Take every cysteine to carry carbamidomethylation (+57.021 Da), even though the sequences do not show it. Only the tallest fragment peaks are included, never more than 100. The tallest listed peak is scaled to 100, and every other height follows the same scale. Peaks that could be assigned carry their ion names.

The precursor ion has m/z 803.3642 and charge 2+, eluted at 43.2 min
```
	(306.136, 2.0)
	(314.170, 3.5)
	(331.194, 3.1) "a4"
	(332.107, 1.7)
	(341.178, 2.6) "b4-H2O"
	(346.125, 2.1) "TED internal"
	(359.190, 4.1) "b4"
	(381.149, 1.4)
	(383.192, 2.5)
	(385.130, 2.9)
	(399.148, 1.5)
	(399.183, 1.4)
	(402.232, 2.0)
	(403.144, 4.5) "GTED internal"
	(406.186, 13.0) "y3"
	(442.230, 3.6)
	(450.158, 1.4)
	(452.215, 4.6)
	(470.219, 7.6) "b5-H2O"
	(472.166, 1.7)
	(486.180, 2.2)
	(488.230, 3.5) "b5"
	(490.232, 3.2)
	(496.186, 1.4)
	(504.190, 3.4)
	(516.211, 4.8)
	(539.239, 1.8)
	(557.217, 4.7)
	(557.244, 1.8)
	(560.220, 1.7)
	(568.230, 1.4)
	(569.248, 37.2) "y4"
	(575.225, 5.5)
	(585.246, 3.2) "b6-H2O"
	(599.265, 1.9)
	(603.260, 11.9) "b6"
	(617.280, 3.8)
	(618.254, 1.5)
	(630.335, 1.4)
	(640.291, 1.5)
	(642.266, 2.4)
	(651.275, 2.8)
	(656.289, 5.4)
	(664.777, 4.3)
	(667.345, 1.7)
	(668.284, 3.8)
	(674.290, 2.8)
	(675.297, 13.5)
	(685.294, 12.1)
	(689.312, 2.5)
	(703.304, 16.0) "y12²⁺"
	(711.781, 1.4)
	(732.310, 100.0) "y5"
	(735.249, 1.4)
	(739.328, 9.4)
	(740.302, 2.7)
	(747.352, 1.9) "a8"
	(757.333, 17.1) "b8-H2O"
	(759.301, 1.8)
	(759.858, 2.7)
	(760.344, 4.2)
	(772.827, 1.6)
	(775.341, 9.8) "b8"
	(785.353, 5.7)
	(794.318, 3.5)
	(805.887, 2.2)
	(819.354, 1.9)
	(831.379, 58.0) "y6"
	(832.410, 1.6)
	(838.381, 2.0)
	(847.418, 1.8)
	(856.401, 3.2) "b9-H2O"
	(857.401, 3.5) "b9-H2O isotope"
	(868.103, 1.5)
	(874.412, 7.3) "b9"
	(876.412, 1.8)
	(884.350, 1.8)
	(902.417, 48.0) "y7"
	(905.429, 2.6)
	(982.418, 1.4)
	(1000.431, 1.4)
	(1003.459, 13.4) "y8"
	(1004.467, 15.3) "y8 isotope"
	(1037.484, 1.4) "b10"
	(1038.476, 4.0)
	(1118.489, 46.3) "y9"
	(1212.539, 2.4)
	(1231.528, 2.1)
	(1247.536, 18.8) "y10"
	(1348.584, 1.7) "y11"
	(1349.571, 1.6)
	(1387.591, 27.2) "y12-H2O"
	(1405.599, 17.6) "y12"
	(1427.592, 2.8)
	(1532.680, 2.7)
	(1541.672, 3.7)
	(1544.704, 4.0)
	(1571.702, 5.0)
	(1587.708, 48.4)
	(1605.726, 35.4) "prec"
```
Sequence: SLGTEDTAVYYCAR
Match confidence: 99%
Mods: only the fixed ones | Molecular formula: C68H104N18O25S | Cleavages seen: 10 of 13 | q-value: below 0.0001 | Precursor neutral mass: 1604.714 Da

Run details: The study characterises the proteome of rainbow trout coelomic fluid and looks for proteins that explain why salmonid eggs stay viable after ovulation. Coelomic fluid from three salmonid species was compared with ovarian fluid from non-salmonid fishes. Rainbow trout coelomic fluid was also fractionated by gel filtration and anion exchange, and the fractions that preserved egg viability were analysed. enzyme=trypsin. Analysis was carried out on timsTOF Pro.